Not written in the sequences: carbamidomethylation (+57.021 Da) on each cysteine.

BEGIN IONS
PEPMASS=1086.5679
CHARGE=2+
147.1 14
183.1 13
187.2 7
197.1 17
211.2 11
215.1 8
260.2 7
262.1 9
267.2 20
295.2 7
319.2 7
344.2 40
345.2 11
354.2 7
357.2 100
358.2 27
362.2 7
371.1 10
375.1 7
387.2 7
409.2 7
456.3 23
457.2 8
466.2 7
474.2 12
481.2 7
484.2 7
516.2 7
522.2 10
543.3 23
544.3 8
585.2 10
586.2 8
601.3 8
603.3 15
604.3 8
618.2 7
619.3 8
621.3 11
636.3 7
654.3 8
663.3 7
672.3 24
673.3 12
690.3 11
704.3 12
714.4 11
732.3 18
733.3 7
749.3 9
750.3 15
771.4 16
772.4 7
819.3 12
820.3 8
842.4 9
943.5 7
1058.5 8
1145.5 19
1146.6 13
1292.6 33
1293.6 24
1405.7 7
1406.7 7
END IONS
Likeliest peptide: LTFFNGSIFSDTAVESVPLK
Est. probability: 99%
Elemental formula: C101H154N22O31
Theoretical neutral mass: 2171.1150 Da
Matched intensity: 62%
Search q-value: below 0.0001
Source protein: Peptidase-like (Tery_1891, Q114C7)
Location: 72-91
Organism: Trichodesmium erythraeum
Precursor neutral mass: 2171.121 Da
Order taken from the database: L1-T2, F4-S7
Fragment assignments:
ion	m/z
y1	147.1
a2	187.2
b2-H2O	197.1
b2	215.1
y2	260.2
b3-H2O	344.2
y3	357.2
y3 iso1	358.2
b3	362.2
y4	456.3
y4 iso1	457.2
a4	481.2
y5	543.3
y5 iso1	544.3
y6-H2O	654.3
b6-NH3	663.3
y6	672.3
y6 iso1	673.3
b7-H2O	749.3
b7-NH3	750.3
y7	771.4
y7 iso1	772.4
y8	842.4
y9	943.5
y10	1058.5
y11	1145.5
y11 iso1	1146.6
y12	1292.6
y12 iso1	1293.6
y13	1405.7
y13 iso1	1406.7

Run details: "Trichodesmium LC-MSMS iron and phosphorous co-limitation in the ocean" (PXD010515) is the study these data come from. The sample was taken from Trichodesmium erythraeum IMS101. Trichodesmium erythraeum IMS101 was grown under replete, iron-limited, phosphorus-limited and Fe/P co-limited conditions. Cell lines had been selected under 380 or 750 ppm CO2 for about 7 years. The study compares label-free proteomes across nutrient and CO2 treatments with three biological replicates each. Sample conditions: strain: IMS101. The proteins had been digested by trypsin. Instrument of acquisition: Orbitrap Fusion. Expect fragment mass errors of up to 0.5 m/z.